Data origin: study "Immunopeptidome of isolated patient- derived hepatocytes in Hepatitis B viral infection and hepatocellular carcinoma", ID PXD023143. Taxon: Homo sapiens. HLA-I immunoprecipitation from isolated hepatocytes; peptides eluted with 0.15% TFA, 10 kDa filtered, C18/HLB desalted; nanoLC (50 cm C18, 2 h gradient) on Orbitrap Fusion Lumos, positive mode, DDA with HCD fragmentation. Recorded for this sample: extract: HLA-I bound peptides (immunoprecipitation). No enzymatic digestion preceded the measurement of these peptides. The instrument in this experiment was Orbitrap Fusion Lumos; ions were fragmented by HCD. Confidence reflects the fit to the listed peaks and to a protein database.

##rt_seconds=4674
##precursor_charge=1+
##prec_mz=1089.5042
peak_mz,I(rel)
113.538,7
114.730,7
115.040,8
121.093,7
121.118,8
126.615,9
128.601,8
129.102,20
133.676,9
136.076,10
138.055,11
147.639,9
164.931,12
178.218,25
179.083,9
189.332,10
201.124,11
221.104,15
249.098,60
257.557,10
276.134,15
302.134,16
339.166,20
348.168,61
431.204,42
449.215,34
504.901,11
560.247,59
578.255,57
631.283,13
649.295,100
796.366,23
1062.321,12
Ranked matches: {"[Gln->pyro-Glu]-QHVTEAFQF": 0.99}
Calculated monoisotopic mass: 1088.4927 Da
Matched intensity: 70%
Bond coverage: 6 of 8
Source protein: D-3-phosphoglycerate dehydrogenase (PHGDH, O43175)
Residues: 523-531
Order not fixed by the main ion series: Q1-H2, Q8-F9
Ion assignments:
b2+	249.098
b3+	348.168
b4+	449.215
b5+	578.255
b6+	649.295
b7+	796.366
y2-H2O+	276.134
b4-H2O+	431.204
b5-H2O+	560.247
b6-H2O+	631.283
a2+	221.104
internal-VT	201.124
internal-TEA	302.134